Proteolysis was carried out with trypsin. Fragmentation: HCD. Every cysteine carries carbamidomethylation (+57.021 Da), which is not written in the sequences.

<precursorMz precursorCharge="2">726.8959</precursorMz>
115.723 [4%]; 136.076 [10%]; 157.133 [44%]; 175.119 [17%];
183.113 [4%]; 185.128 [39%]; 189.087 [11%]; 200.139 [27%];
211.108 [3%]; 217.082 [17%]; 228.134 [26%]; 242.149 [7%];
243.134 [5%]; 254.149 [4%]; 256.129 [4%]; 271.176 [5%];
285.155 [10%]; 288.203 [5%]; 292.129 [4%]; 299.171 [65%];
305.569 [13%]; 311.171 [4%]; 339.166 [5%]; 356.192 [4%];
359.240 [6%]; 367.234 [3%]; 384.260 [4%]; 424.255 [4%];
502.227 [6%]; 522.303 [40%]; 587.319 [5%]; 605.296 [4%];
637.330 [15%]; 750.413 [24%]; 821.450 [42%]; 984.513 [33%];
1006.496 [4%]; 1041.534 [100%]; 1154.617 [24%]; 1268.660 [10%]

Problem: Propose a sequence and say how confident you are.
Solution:
1) ALNLGYALDYALR (confidence 0.99)

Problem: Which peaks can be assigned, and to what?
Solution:
- 175.119: y1
- 288.203: y2
- 359.240: y3
- 522.303: y4
- 637.330: y5
- 750.413: y6
- 821.450: y7
- 984.513: y8
- 1041.534: y9
- 1154.617: y10
- 1268.660: y11
- 185.128: b2
- 299.171: b3
- 157.133: a2
- 271.176: a3
- 200.139: internal LN-CO
- 228.134: internal LN
- 285.155: internal NLG
- 292.129: internal GYA
- 136.076: imm. Y

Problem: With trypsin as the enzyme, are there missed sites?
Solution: No missed sites.

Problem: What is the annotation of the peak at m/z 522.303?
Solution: That peak, m/z 522.303, is y4: the last 4 residues (YALR), charge 1+.